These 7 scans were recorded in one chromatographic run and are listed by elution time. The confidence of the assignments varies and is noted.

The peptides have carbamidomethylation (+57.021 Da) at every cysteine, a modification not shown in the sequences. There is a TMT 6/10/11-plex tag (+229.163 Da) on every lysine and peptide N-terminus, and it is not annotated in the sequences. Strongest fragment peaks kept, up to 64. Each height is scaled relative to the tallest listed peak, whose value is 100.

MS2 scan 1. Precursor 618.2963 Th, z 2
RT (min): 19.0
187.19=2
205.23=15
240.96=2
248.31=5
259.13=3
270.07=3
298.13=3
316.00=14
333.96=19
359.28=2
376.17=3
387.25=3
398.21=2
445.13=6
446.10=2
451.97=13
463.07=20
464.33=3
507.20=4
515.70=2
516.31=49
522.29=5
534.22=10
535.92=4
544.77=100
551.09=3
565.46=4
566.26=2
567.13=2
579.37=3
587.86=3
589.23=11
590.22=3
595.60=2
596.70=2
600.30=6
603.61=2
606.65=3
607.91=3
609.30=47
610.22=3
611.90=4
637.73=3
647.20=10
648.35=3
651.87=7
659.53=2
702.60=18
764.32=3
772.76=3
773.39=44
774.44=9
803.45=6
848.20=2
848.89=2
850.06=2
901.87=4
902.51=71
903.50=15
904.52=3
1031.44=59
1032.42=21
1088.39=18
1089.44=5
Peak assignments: y2 at 205.23; y3 at 333.96; y4 at 463.07; y5 at 534.22; y6 at 647.20; b1 at 359.28; b3 at 589.23; b4 at 702.60; b5 at 773.39; b6 at 902.51; b7 at 1031.44; b8 at 1088.39; y3-H2O at 316.00; y4-H2O at 445.13; precursor-H2O(2+) at 609.30; y4-H2O iso1 at 446.10; b3 iso1 at 590.22; y6 iso1 at 648.35; b5 iso1 at 774.44; b6 iso1 at 903.50; b7 iso1 at 1032.42; b8 iso1 at 1089.44
Proposed sequence: ETELAEEGE
Confidence: almost certain, 99%
Chemical formula: C48[13C]4H83N10[15N]O23
Specificity: one end was not made by the enzyme
Residues whose order the peaks leave open: T2-E3

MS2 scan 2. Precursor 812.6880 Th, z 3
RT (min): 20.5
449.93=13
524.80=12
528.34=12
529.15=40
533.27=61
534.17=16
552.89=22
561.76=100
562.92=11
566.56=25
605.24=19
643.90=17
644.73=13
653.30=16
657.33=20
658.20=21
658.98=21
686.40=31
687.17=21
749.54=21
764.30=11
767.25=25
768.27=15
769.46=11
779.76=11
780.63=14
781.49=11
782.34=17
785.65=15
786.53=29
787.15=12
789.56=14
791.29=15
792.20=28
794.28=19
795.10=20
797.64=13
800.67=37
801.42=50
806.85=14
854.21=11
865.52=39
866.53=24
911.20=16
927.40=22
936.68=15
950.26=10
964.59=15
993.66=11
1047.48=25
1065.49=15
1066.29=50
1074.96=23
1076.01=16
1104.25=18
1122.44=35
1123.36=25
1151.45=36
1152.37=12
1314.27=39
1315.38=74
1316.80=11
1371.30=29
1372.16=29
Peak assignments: y7 at 653.30; y9 at 767.25; y10 at 854.21; y11 at 911.20; y13 at 1065.49; y13(2+) at 533.27; y14 at 1122.44; y14(2+) at 561.76; y19(2+) at 786.53; b4 at 605.24; b6 at 865.52; b10 at 1151.45; b11 at 1314.27; b12(2+) at 686.40; b20(2+) or y23-H2O(2+) at 964.59; precursor-H2O(3+) at 806.85; y9 iso1 at 768.27; b6 iso1 at 866.53; y14 iso1 at 1123.36; b10 iso1 at 1152.37
Proposed sequence: NM[Oxidation]GGPYGGGN[Deamidated]YGPGGSGGSGGYGGR
Confidence: more likely than not, 75%
Alternative assignments: N[Deamidated]M[Oxidation]GGPYGGGNYGPGGSGGSGGYGGR (less likely, 10%)
Too few site-determining ions to place the modification firmly.

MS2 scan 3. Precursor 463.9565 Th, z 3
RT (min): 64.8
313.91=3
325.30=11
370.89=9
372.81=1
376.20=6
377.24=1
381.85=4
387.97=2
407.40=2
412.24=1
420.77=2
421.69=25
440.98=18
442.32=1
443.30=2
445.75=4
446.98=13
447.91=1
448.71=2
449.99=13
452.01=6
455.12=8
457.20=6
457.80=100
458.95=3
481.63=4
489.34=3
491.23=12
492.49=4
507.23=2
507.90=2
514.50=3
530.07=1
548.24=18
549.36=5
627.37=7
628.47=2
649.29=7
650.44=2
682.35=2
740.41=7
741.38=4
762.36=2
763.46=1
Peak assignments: y1 at 376.20; y2 at 491.23; y3 at 548.24; y4 at 649.29; y4(2+) at 325.30; y5 at 762.36; y5(2+) at 381.85; b4 at 627.37; b5 at 740.41; b5(2+) at 370.89; b6(2+) at 421.69; b7(2+) at 449.99; b8(2+) at 507.23; b7-H2O(2+) at 440.98; precursor-H2O(3+) at 457.80; y1 iso1 at 377.24; y3 iso1 at 549.36; b4 iso1 at 628.47; y4 iso1 at 650.44; b5 iso1 at 741.38
Proposed sequence: GNLLLTGDK via the M+1 peak
Confidence: highly likely, 85%
Alternative assignments: IWVLTGDK (less likely, 15%)
More than one sequence is compatible with the scan.
Chemical formula: C56[13C]8H111N13[15N]2O18
Residues whose order the peaks leave open: G1-L4

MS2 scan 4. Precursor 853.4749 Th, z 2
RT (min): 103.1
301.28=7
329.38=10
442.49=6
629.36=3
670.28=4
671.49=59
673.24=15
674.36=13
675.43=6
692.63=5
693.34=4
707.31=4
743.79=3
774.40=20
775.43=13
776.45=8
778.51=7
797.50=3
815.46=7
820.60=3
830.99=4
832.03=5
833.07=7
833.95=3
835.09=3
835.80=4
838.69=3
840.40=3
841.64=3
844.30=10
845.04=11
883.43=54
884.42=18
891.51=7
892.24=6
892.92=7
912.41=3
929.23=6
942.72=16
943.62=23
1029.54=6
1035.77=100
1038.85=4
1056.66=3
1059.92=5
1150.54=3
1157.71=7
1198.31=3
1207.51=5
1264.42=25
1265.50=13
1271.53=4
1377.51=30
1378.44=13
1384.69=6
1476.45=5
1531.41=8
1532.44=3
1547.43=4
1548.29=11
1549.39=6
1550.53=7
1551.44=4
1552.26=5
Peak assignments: y7 at 778.51; y8 at 891.51; y10 at 1035.77; y11 at 1150.54; y13 at 1264.42; y14 at 1377.51; b1 at 329.38; b2 at 442.49; b5 at 671.49; b7 at 815.46; b9 at 1029.54; b11 at 1157.71; b13 at 1384.69; b7-H2O at 797.50; a1 at 301.28; precursor-H2O(2+) at 844.30; y13 iso1 at 1265.50; y14 iso1 at 1378.44
Proposed sequence: VIGGDGSLTGANIFR
Confidence: more likely than not, 70%
Alternative assignments: VIGGDGSLTGANLFR (less likely, 30%)
Leucine and isoleucine cannot be told apart here.

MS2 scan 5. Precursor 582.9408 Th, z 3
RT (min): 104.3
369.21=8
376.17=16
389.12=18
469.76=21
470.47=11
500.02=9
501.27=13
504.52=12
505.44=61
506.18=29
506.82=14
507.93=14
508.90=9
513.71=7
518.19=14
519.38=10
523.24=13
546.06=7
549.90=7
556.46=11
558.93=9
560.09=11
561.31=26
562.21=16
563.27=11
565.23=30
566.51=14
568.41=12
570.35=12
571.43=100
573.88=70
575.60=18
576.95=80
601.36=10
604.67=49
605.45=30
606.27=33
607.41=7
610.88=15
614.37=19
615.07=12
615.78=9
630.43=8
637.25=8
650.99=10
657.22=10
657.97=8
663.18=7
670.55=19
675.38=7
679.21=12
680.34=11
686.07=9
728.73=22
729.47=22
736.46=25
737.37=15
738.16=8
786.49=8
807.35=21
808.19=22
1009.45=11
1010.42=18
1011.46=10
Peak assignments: no assignments
Proposed sequence: no reliable match

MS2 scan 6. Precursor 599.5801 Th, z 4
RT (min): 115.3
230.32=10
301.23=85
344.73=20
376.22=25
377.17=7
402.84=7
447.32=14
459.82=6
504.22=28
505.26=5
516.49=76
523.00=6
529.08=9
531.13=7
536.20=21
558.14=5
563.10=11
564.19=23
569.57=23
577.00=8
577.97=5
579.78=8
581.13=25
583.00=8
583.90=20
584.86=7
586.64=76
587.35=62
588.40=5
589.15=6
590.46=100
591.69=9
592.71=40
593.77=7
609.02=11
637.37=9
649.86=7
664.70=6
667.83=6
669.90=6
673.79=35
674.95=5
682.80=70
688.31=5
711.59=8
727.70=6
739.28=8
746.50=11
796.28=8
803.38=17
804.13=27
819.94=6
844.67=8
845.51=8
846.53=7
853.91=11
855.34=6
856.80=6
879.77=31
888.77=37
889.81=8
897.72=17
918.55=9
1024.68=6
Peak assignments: y1 at 376.22; y2 at 447.32; y3 at 504.22; y4(2+) at 301.23; y5 at 688.31; y5(2+) at 344.73; y9(2+) at 529.08; y10(2+) at 609.02; y11(2+) at 682.80; y12(2+) at 739.28; y13(2+) at 796.28; b3 at 589.15; b7 at 918.55; b8(2+) at 516.49; b10(2+) at 669.90; b13(2+) at 803.38; b14(2+) at 853.91; b15(2+) at 897.72; y3 iso1 at 505.26
Proposed sequence: FVLSGANIM[Oxidation]CPGLTSPGAK via the M+1 peak
Confidence: almost certain, 99%
Chemical formula: C100[13C]8H178N24[15N]2O30S2
Residues whose order the peaks leave open: F1-L3, S4-A6, P11-L13

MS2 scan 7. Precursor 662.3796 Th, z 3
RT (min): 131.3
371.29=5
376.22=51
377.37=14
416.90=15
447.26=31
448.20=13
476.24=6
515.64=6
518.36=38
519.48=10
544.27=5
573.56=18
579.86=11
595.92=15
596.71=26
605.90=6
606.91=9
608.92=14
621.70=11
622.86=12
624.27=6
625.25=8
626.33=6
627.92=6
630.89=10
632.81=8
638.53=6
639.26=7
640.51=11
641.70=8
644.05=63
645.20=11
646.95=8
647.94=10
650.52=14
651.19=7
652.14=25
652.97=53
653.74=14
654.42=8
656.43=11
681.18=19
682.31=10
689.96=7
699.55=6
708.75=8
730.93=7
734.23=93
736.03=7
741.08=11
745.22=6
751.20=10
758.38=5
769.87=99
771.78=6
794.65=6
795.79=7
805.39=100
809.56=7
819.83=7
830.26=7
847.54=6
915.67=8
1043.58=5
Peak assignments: y1 at 376.22; y2 at 447.26; y3 at 518.36; y4 at 681.18; b7 at 915.67; b8 at 1043.58; b9(2+) at 595.92; b11(2+) at 734.23; b12(2+) at 769.87; b13(2+) at 805.39; y1 iso1 at 377.37; y2 iso1 at 448.20; y3 iso1 at 519.48; y4 iso1 at 682.31
Proposed sequence: TLAESALQM[Oxidation]LYAAK via the M+1 peak
Confidence: almost certain, 99%
Chemical formula: C83[13C]8H152N18[15N]2O26S
Residues whose order the peaks leave open: T1-L7

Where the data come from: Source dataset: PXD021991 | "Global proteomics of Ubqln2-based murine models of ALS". Organisms in this study: Homo sapiens and Mus musculus. The study asks how loss or mutation of the proteasome shuttle UBQLN2, linked to familial ALS/FTD, changes the proteome of mouse neural tissue. This dataset is one TMT10-plex of hippocampus from Ubqln2 knockout and wild-type littermate male mice. It was split into 12 high-pH reversed-phase fractions, each analysed by SPS-MS3. Conditions of this sample: material: hippocampus; tmt channels: Ubqln2 knockout and wild type littermates mixed; method: TMT10-plex SPS-MS3, Orbitrap Fusion; fraction: 2. Cleaved with trypsin. Method used for fragmentation: CID. Expect fragment mass errors of up to 0.5 m/z.